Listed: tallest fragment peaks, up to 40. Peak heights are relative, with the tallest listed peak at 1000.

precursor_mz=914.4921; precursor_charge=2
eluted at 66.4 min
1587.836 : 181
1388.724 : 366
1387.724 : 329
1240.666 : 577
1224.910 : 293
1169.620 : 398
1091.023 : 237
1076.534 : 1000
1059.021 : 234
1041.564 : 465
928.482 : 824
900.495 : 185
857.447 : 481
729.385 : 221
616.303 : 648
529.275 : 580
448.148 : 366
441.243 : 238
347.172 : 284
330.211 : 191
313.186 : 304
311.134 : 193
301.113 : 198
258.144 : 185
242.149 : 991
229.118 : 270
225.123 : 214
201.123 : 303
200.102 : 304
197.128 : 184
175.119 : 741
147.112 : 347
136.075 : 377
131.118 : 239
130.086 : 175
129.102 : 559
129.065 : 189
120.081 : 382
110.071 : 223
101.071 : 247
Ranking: {"IQAQFAQLAQLSPQER": 0.99}
Modified residues: none | Elemental formula: C80H130N24O25 | Mass error: +3.1 ppm | Backbone bonds with an ion: 12 of 15 | From protein: Signal transducer and activator of transcription 5A (STAT5A, P42229) | Protein positions: 182-197 | Measured neutral mass: 1826.970 Da
Fragment matches: 242.149 b2, 928.482 y8, 175.119 y1, 616.303 y5, 529.275 y4, 1240.666 y11, 857.447 y7, 1041.564 y9, 1169.620 y10, 120.081 imm. F, 1388.724 y12 M+1, 1387.724 y12, 200.102 int(QA), 313.186 b3, 201.123 int(LS), 347.172 int(AQF), 101.071 imm. Q, 441.243 b4, 729.385 y6, 225.123 b2-NH3, 900.495 b8

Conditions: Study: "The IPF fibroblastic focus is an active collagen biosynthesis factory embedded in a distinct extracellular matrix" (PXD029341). Organism: Homo sapiens. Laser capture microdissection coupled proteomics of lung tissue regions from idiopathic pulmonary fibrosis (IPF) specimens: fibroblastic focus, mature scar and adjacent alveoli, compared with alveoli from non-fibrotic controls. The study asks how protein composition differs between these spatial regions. Sample conditions: material: lung tissue, laser capture microdissected; clinical group: non-fibrotic control. Digestion: trypsin. The instrument in this experiment was Q Exactive HF; ions were fragmented by HCD.